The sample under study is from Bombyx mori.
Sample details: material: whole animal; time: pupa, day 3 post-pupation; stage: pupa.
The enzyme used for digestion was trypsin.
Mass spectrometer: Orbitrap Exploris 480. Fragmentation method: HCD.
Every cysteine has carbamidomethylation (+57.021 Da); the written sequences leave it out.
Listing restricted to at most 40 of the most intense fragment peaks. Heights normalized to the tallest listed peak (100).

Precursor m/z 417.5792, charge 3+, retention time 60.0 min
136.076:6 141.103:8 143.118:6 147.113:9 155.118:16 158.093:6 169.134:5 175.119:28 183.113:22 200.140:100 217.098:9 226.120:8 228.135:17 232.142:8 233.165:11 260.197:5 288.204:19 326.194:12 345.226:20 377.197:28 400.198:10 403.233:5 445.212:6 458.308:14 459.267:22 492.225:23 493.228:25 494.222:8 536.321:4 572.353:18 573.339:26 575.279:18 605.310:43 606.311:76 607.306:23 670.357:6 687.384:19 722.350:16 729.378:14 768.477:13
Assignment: PQEKPVLGINR - 0.90
PTMs: none | Formula: C55H95N17O16 | Calculated mass: 1249.7143 Da | Mass error: +1.2 ppm | Share of listed intensity explained: 13% | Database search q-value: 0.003 | Source protein: Putative acetyl transferase (Bmat1, C6L8Q2) | Organism: Bombyx mori | Neutral mass: 1249.716 Da | Residues whose order the peaks leave open: P1-Q2, E3-K4, P5-V6, G8-N10
Interpreted peaks: {"158.093": "y1-NH3", "175.119": "y1", "226.120": "b2", "459.267": "y4", "572.353": "y5", "768.477": "y7"}